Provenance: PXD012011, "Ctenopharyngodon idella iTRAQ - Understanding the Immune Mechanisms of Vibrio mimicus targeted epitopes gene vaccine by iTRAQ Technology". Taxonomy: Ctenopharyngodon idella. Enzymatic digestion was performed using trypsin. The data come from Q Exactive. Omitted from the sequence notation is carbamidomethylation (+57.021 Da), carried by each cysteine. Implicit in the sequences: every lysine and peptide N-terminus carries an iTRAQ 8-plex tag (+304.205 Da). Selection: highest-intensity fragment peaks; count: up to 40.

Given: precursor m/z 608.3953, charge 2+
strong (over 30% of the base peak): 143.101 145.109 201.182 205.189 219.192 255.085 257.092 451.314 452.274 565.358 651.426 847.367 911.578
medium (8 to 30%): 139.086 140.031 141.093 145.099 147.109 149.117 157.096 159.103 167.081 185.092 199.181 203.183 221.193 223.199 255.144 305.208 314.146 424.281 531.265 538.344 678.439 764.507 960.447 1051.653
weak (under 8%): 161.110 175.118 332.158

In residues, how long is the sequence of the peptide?
7 residues in total.

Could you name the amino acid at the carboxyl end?
Arginine (R)

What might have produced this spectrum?
FIIILHR
Assignment confidence: probable

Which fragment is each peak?
175.118 (y1+); 305.208 (cleaved tag); 424.281 (a1+); 452.274 (b1+); 538.344 (y4+); 565.358 (b2+); 651.426 (y5+); 678.439 (b3+); 764.507 (y6+)

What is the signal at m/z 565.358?
m/z 565.358, ion b2+, the first 2 residues (FI), charge 1+.

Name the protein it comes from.
AMP-activated protein kinase gamma-2b (A0A515J4J3), residues 295 to 301.

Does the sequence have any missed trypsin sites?
Count: 0.